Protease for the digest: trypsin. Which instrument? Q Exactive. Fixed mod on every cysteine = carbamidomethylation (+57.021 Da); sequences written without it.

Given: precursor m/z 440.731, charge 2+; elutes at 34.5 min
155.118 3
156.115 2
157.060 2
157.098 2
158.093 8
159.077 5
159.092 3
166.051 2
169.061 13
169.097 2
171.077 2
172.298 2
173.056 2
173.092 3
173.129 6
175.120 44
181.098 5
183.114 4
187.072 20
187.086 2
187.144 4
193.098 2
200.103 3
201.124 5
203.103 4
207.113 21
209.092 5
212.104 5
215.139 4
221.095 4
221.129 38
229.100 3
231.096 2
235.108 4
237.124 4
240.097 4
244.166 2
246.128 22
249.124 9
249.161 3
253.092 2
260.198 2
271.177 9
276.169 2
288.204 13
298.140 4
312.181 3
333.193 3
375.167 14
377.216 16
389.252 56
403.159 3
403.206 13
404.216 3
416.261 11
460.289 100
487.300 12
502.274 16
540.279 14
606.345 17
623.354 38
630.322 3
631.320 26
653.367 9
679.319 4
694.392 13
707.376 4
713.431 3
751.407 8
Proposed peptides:
- EGAYATIR, probability 99%
Chemical formula: C38H61N11O13; Calculated mass: 879.4450 Da; Explained intensity: 53%; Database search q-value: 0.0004; Precursor neutral mass: 879.447 Da; Residues whose order the peaks leave open: none
Explained peaks:
158.093: y1-NH3
159.077: a2
169.061: b2-H2O
173.092: int AT
175.120: y1
187.072: b2
187.144: int TI-CO
207.113: int AY-CO
215.139: int TI
235.108: int AY
240.097: b3-H2O
271.177: y2-NH3
288.204: y2
312.181: y5 2+
389.252: y3
403.159: b4-H2O
460.289: y4
623.354: y5
694.392: y6
751.407: y7